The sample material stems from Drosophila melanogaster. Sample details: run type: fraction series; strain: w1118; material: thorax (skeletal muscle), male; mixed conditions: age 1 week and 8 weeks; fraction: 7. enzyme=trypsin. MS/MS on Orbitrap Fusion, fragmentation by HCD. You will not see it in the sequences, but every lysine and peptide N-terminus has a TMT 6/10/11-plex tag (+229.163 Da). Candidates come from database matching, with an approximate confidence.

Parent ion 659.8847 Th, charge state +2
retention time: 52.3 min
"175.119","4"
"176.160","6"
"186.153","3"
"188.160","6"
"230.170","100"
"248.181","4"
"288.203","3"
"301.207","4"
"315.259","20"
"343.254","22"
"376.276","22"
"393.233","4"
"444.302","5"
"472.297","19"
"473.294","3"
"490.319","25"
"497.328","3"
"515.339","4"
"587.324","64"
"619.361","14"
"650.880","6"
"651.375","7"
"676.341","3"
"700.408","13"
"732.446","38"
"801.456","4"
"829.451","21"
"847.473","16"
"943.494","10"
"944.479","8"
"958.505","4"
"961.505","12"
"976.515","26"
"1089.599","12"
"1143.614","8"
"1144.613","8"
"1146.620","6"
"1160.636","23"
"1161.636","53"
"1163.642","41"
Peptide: IEDLENK
Match confidence: near certain, 99%
Calculated monoisotopic mass: 1317.7546 Da; Intensity explained: 67%; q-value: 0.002; From protein: Myosin heavy chain, non-muscle (zip, Q99323)
Annotated peaks: {"230.170": "intact tag", "315.259": "a1", "343.254": "b1", "376.276": "y1", "444.302": "a2", "472.297": "b2", "473.294": "y2-NH3", "490.319": "y2", "587.324": "b3", "619.361": "y3", "650.880": "precursor-H2O 2+", "651.375": "precursor-NH3 2+", "700.408": "b4", "732.446": "y4", "801.456": "a5", "829.451": "b5", "847.473": "y5", "943.494": "b6", "958.505": "y6-H2O", "976.515": "y6"}